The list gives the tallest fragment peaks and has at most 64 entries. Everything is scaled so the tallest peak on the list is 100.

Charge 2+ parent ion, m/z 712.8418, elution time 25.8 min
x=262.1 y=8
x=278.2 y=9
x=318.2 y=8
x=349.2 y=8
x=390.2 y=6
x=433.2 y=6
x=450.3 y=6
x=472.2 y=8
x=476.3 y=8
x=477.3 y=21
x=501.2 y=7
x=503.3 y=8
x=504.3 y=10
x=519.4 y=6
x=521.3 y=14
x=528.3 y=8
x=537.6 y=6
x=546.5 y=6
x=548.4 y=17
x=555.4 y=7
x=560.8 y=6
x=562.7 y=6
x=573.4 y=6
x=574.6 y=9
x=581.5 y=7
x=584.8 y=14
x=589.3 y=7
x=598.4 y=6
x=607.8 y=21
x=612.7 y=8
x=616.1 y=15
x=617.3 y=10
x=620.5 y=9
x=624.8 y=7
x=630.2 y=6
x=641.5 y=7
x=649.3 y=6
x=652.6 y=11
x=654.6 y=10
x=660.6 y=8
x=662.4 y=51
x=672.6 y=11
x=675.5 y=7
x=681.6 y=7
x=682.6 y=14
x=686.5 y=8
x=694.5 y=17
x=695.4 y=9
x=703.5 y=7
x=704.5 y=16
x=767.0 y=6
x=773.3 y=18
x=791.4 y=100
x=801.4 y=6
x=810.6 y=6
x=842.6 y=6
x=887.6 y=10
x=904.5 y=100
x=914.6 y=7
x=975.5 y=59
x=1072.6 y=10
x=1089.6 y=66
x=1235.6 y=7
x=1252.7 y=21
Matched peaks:
y2: 262.1
b3-H2O: 318.2
y3: 390.2
b4-NH3: 433.2
b4: 450.3
y4: 477.3
b5-H2O: 503.3
b5-NH3: 504.3
b5: 521.3
y5: 548.4
y6: 662.4
y7: 791.4
y8-NH3: 887.6
y8: 904.5
y9: 975.5
y10-NH3: 1072.6
y10: 1089.6
y11-NH3: 1235.6
y11: 1252.7
Potential peptides:
1. ATYNALENASQSR, very high
Calculated monoisotopic mass: 1423.6692 Da | Error: -0.1 ppm | Bond coverage: 10 of 12 | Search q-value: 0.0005 | Observed mass: 1423.669 Da

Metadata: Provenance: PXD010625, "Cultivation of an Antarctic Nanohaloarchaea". Recorded for this sample: run type: fraction series; organism: Candidatus Nanohaloarchaeum antarcticus with Halorubrum lacusprofundi (enrichment co-culture); material: cells (whole cell protein extract); extract: SDS-PAGE gel slice, in-gel trypsin digest; fraction: gel slice 175-315 kDa. The proteins had been digested by trypsin. Instrument for these spectra: Orbitrap Fusion Lumos. Expect fragment mass errors of up to 0.5 m/z.